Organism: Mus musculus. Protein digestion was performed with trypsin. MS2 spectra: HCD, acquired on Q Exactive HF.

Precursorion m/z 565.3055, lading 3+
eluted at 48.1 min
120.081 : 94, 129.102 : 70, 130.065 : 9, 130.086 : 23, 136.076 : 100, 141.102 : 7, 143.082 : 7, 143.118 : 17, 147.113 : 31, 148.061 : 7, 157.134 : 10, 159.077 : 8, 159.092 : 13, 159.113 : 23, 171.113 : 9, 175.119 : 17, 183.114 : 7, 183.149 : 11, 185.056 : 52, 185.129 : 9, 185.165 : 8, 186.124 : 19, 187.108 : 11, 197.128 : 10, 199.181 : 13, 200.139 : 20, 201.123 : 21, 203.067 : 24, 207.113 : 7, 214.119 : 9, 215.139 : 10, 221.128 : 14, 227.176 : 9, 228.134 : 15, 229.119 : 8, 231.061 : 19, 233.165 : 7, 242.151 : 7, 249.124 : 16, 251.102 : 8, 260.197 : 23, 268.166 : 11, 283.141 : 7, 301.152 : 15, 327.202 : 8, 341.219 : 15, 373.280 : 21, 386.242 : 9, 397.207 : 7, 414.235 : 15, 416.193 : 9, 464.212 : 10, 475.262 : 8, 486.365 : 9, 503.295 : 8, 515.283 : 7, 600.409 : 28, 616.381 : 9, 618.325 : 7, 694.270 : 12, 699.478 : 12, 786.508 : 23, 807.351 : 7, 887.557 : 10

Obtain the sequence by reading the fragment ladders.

Converting the precursor at m/z 565.3055 (3+) to neutral mass gives 1692.895 Da.

Take water plus a proton (19.018) as the start and read the y series from the C-terminus:
y1 147.113: +128.095 = K
y2 260.197: +113.084 = L/I
y3 373.280: +113.083 = L/I
y4 486.365: +113.085 = L/I
y5 600.409: +114.044 = N
y6 699.478: +99.069 = V
y7 786.508: +87.030 = S
y8 887.557: +101.049 = T
Subtract the last y ion from the whole peptide (MH+): 806.34 = an unassigned stretch

Reading from the N-terminal end, the b series starts at a proton (1.007):
b2 231.061: +230.054 = maybe D + D
b ion 694.270: +463.209 = an unassigned stretch
b ion 807.351: +113.081 = L/I

What the steps support is <230.054><463.209>LTSVNLLLK; they leave the rest open. I and L are not distinguished.

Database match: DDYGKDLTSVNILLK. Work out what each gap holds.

The gap of 230.054 is DD, calculated 230.054.
The gap of 463.209 is YGKD, calculated 463.207.
The peptide's calculated mass is 1692.893 Da.

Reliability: 0.99
Matched peaks: 129.102 = y1-H2O, 130.086 = y1-NH3, 136.076 = imm(Y), 147.113 = y1, 203.067 = a2, 231.061 = b2, 260.197 = y2, 301.152 = GKD internal, 327.202 = VNI internal, 341.219 = NIL internal, 373.280 = y3, 414.235 = GKDL internal, 464.212 = DYGK internal, 486.365 = y4, 600.409 = y5, 694.270 = b6, 699.478 = y6, 786.508 = y7, 807.351 = b7, 887.557 = y8